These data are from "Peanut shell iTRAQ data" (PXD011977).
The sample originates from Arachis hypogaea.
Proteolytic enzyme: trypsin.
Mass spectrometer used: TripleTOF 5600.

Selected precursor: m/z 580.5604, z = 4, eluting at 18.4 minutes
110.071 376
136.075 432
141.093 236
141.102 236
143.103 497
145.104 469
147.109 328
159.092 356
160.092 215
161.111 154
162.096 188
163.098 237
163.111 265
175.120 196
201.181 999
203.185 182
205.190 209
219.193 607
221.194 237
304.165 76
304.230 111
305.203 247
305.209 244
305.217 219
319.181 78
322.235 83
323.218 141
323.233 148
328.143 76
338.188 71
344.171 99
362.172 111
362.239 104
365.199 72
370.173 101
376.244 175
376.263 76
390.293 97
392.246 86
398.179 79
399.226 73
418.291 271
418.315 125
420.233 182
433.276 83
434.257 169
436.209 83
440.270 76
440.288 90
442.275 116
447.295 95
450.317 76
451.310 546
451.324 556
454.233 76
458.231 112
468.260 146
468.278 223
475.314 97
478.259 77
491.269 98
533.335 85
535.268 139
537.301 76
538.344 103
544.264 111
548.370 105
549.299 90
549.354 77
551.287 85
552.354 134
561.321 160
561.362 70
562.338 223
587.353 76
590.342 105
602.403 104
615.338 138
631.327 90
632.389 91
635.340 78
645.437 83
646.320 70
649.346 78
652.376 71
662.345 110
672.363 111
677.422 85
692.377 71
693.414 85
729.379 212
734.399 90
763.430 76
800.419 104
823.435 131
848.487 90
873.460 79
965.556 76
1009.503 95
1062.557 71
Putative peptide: (itraq8)-YFGGATADAVPAAGGEEK(itraq8)
Posterior probability: 0.90
Alternatives: none found
Modified residues: an iTRAQ 8-plex tag on the N-terminus and an iTRAQ 8-plex tag on K18 | Theoretical neutral mass: 2318.2004 Da | Error: +5.2 ppm | Share of listed intensity explained: 17% | Cleavages seen: 8 of 17 | Neutral mass: 2318.212 Da
Ion assignments: 136.075 is Imm-Y, 305.209 is tag ion, 440.288 is a1, 451.324 is y1, 468.278 is b1, 562.338 is y2-H2O, 587.353 is a2, 615.338 is b2, 672.363 is b3, 692.377 is y3-NH3, 729.379 is b4, 800.419 is b5, 823.435 is y5, 1062.557 is y8